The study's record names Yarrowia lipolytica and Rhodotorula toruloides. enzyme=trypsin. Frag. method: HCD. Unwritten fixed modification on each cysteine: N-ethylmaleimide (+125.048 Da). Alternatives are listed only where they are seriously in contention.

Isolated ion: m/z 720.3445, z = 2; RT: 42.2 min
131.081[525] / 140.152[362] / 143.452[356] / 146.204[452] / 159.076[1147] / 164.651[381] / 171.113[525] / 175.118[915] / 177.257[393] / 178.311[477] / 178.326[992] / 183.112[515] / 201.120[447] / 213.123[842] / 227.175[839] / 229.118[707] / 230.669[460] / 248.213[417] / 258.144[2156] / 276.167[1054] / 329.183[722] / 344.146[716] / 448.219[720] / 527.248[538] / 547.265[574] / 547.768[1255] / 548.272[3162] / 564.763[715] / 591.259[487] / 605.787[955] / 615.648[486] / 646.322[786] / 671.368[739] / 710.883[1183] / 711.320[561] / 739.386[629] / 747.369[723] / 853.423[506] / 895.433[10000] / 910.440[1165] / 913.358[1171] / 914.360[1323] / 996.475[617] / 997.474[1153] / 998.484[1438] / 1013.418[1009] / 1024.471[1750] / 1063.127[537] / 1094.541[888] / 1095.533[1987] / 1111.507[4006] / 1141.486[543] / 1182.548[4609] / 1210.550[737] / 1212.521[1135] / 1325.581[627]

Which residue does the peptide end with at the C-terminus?
Arginine [R].

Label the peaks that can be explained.
131.081 a2, 159.076 b2, 171.113 int(AV), 175.118 y1, 229.118 int(VE), 258.144 b3, 329.183 b4, 448.219 y7^2, 527.248 b6-18, 895.433 y7, 1024.471 y8, 1111.507 y9, 1182.548 y10

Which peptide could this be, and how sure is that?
{"SAVASEPMVETYR": "99%"}